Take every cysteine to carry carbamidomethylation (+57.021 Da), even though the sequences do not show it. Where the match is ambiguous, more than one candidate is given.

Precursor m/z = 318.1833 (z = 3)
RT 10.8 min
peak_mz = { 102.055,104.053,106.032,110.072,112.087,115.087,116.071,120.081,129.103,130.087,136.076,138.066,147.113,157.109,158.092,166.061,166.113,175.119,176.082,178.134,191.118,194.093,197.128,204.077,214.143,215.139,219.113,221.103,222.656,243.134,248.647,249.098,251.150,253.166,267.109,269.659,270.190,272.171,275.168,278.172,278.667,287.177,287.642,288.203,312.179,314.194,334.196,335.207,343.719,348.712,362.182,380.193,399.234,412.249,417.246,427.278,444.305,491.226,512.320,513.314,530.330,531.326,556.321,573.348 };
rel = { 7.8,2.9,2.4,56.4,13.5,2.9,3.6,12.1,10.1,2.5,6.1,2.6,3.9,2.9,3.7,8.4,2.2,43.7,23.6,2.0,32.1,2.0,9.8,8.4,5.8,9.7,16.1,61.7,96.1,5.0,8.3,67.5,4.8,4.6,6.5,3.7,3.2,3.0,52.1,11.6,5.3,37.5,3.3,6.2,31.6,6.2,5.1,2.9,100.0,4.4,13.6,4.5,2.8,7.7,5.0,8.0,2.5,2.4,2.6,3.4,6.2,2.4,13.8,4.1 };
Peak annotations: 175.119 [y1 +R] | 166.113 [y2²⁺ +R] | 444.305 [y3 +L] | 222.656 [y3²⁺] | 573.348 [y4 +E] | 287.177 [y4²⁺] | 343.719 [y5²⁺ +I] | 412.249 [y6²⁺ +H] | 275.168 [y6³⁺] | 267.109 [b2 +EH] | 380.193 [b3 +I] | 157.109 [y1-H2O] | 158.092 [y1-NH3] | 314.194 [y2-NH3] | 427.278 [y3-NH3] | 214.143 [y3-NH3²⁺] | 556.321 [y4-NH3] | 278.172 [y4-H2O²⁺] | 278.667 [y4-NH3²⁺] | 335.207 [y5-NH3²⁺] | 249.098 [b2-H2O] | 362.182 [b3-H2O] | 491.226 [b4-H2O] | 102.055 [a1] | 312.179 [p-H2O³⁺] | 215.139 [int(IE-CO)] | 243.134 [int(IE)] | 251.150 [int(HI)] | 270.190 [int(LR)] | 399.234 [int(ELR)] | 512.320 [int(IELR)] | 110.072 [imm H] | 112.087 [imm R-NH3]
Interpretation: EHIELRR [confident, 99%]
Elemental formula: C40H69N15O12 | Calculated monoisotopic mass: 951.5250 Da | Mass error: +3.2 ppm | Bonds covered: 6 of 6 | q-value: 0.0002

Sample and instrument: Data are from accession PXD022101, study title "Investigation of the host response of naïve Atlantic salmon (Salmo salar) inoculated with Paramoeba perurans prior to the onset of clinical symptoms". The specimen is from Salmo salar. Sample details: material: blood serum. The digestion used trypsin. The instrument was Q Exactive, and the fragmentation method was HCD.